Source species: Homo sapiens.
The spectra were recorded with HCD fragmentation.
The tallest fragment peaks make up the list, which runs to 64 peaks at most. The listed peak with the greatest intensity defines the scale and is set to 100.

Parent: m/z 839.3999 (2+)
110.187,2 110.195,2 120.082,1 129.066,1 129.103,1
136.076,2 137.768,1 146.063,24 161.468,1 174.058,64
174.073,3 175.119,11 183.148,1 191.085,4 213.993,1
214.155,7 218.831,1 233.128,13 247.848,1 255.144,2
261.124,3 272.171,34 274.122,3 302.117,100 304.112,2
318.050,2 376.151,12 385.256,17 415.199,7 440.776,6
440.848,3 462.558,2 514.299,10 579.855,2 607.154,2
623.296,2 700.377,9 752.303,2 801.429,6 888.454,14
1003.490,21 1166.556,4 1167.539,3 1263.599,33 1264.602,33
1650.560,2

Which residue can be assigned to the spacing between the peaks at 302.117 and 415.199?
That is a gap of 113.082, so it matches leucine or isoleucine (L/I) (residue mass 113.084).

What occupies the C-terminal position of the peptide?
Arginine (R)

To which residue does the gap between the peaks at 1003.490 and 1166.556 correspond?
The separation is 163.066, consistent with tyrosine (Y) at residue mass 163.063.

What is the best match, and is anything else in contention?
1. (ac)-MQLPYDSTWELPR [0.99]

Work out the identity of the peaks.
302.117 b2 | 174.058 b1 | 272.171 y2 | 1264.602 y10+i | 1263.599 y10 | 146.063 a1 | 1003.490 y8 | 385.256 y3 | 888.454 y7 | 233.128 internal-PY-28 | 376.151 internal-PYD | 175.119 y1 | 514.299 y4 | 700.377 y5 | 415.199 b3 | 801.429 y6 | 1166.556 y9 | 274.122 a2 | 261.124 internal-PY | 136.076 Y immonium | 623.296 y10-18^2 | 255.144 y2-17 | 304.112 internal-DST

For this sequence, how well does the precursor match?
The calculated m/z is 839.4007, so the error is -1.0 ppm.

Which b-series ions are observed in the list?
b1, b2 and b3.

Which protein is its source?
Platelet-derived growth factor receptor beta (PDGFRB, P09619), residues 585 to 597.

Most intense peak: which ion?
At m/z 302.117 the ion is b2, which denotes the first 2 residues (MQ), charge 1+.